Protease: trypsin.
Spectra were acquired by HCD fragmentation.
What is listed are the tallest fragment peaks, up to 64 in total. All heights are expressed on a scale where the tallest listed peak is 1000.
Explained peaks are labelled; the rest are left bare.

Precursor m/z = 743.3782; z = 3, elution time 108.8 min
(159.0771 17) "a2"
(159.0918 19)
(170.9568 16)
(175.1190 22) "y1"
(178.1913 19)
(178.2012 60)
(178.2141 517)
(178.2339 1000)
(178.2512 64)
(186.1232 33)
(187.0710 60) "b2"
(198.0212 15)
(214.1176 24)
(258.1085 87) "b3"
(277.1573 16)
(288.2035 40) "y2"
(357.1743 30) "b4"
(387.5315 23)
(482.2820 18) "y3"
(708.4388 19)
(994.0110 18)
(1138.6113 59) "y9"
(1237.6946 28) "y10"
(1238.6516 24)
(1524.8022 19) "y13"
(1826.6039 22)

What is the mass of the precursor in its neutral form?
2227.113 Da, the result of (m/z minus 1.00728) times 3.

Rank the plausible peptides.
DAAVISM(+15.99)GTEVSDLDLLH(+57.02)IR
P(correct): 0.90

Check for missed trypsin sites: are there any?
No missed sites.

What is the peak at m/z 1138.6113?
Ion: y9. m/z: 1138.6113. Corresponds to the last 9 residues (SDLDLLHIR), charge 1+.

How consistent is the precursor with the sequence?
Calc. m/z 743.3791, error -1.2 ppm.

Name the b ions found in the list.
b2, b3 and b4.